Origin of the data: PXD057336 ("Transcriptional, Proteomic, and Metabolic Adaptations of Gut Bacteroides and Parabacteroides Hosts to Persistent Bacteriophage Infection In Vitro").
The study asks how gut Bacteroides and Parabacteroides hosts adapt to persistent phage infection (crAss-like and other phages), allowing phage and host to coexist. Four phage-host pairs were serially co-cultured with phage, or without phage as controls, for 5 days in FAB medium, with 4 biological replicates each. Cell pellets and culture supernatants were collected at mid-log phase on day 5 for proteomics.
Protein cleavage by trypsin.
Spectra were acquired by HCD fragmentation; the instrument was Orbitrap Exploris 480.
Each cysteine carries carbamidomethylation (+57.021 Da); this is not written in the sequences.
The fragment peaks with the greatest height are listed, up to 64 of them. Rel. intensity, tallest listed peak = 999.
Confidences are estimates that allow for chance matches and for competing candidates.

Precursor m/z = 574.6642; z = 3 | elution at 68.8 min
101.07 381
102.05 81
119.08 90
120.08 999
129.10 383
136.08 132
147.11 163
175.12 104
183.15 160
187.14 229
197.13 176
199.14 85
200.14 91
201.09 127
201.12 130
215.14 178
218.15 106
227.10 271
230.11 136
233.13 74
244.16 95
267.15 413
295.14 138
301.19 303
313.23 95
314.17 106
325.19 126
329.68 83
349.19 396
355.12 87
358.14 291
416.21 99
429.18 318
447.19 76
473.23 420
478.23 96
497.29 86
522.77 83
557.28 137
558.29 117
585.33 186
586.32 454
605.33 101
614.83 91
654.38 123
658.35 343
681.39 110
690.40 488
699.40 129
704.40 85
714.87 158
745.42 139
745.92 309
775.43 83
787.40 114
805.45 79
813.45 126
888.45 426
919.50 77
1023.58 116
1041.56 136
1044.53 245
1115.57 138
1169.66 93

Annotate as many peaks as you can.
- y1 +K, 147.11
- y2 +P, 244.16
- y3 +G, 301.19
- y4 +N(+0.98), 416.21
- y5 +G, 473.23
- y6 +I, 586.32
- y7 +I, 699.40
- y8 +N, 813.45
- y10 +DI, 1041.56
- y11 +K, 1169.66
- y11^2, 585.33
- y13^2 +PI, 690.40
- b2 +LT, 215.14
- b9, 1023.58
- y1-H2O, 129.10
- y13-H2O^2, 681.39
- y14-H2O^2, 745.42
- y14-NH3^2, 745.92
- b2-H2O, 197.13
- b3-H2O, 325.19
- a2, 187.14
- immonium Q, 101.07

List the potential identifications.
{"LTQPIKDINIIGN(+0.98)GPK": 0.99}

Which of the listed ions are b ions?
b2 and b9.

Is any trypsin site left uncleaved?
1 (after K6).

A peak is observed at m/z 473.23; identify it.
mz=473.23; ion=y5; description=the last 5 residues (GNGPK), charge 1+